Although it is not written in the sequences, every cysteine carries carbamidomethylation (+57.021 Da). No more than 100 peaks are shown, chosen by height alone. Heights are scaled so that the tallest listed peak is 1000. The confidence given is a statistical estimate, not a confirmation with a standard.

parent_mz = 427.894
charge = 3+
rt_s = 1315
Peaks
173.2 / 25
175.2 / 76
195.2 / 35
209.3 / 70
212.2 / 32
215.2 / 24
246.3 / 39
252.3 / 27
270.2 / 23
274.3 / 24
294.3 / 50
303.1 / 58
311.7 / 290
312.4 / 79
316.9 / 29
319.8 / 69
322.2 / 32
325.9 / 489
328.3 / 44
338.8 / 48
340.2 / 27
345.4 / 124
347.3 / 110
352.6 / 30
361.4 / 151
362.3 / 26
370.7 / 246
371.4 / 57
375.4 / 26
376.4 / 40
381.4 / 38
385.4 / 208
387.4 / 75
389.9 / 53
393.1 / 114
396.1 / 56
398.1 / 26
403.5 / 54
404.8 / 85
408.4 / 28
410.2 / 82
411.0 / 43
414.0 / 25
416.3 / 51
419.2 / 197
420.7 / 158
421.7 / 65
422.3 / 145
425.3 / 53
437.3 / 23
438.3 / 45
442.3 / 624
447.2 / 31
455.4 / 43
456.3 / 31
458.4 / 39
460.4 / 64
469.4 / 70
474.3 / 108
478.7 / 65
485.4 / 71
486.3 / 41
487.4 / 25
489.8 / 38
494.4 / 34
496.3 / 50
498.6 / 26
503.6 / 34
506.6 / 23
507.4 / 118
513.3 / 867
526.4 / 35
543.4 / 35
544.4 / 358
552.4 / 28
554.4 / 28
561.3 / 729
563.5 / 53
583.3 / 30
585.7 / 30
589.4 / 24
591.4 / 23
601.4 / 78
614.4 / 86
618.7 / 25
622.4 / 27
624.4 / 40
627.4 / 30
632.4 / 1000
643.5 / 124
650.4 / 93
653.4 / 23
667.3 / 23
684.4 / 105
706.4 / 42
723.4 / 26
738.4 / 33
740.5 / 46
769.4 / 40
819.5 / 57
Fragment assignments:
175.2,y1 +R
345.4,y3 +LG
474.3,y4 +E
561.3,y5 +S
632.4,y6 +A
769.4,y7 +H
385.4,y7++
420.7,y8++ +A
270.2,b2 +RL
442.3,b4 +GD
513.3,b5 +A
650.4,b6 +H
325.9,b6++
361.4,b7++ +A
404.8,b8++ +S
614.4,y6-H2O
Possible peptides:
#1 RLGDAHASELGR (prob. 99%)
Monoisotopic mass: 1280.6585 Da | Intensity explained: 50% | Bond coverage: 8 of 11 | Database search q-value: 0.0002 | Neutral mass: 1280.660 Da | Order not shown by the fragments: R1-L2, G3-D4, L10-G11

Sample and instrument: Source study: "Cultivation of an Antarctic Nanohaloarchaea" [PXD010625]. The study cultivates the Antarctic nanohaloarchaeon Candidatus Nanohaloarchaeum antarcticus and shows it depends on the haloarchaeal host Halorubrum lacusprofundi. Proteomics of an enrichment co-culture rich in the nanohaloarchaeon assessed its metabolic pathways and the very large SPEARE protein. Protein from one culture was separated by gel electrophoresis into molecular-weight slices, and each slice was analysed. Experimental condition: run type: fraction series; organism: Candidatus Nanohaloarchaeum antarcticus with Halorubrum lacusprofundi (enrichment co-culture); material: cells (whole cell protein extract); extract: SDS-PAGE gel slice, in-gel trypsin digest; fraction: gel slice below 52 kDa. Digested with trypsin. Spectra from Orbitrap Fusion Lumos. Expect fragment mass errors of up to 0.5 m/z.